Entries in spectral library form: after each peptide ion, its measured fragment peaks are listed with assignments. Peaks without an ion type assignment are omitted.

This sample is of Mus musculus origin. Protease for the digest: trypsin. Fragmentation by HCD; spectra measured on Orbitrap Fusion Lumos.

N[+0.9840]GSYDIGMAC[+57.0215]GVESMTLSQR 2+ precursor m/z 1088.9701
(136.075 27.0) (imm Y)
(175.118 46.3) (y1)
(242.077 13.3) (b3-H2O)
(260.088 19.7) (b3)
(366.130 18.4) (int. SYD)
(390.212 38.5) (y3)
(405.144 14.9) (b4-H2O)
(423.150 13.1) (b4)
(503.295 13.7) (y4)
(520.170 26.5) (b5-H2O)
(538.181 36.1) (b5)
(604.341 19.5) (y5)
(651.268 15.3) (b6)
(822.409 34.5) (y7)
(951.453 44.1) (y8)
(994.432 70.7) (y18-NH3(2+))
(1107.545 47.1) (y10)
(1108.544 47.7) (y10 13C)
(1267.568 64.2) (y11)
(1268.575 74.6) (y11 13C)
(1338.606 67.6) (y12)
(1339.610 87.7) (y12 13C)
(1469.652 24.7) (y13)
(1470.648 41.7) (y13 13C)
(1526.673 100.0) (y14)
(1639.751 15.0) (y15)
ID confidence: 95%